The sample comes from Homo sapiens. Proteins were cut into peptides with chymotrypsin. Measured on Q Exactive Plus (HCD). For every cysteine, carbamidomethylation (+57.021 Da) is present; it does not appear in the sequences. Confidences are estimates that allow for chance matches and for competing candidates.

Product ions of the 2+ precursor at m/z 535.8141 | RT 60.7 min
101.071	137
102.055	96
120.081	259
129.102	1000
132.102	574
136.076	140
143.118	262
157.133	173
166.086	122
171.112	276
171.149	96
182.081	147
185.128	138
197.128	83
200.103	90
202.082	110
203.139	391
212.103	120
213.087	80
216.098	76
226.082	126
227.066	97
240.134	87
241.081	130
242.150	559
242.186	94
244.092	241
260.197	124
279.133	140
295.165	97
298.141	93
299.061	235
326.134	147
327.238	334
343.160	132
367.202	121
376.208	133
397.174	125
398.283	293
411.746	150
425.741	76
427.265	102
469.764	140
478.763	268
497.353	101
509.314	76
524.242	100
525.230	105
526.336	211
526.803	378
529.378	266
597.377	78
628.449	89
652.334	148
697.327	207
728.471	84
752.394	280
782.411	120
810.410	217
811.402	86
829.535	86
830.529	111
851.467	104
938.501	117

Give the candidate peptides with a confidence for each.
{"QDVAQKVVAL": 0.99}

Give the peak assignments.
  132.102 y1
  203.139 y2
  526.803 parent-H2O++
  327.238 int KVV
  752.394 b7-NH3
  529.378 y5
  244.092 b2
  652.334 b6-H2O
  326.134 b3-NH3
  185.128 y2-H2O
  101.071 a1
  376.208 b7-H2O++
  343.160 b3
  226.082 b2-H2O
  397.174 b4-NH3
  525.230 b5-NH3
  851.467 b8-NH3
  427.265 int VAQK
  524.242 b5-H2O
  227.066 b2-NH3
  728.471 y7
  425.741 b8-H2O++
  216.098 a2

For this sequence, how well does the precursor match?
Against the calculated m/z of 535.8139, the error is +0.5 ppm.

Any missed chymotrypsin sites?
Zero.

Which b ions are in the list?
b2 and b3.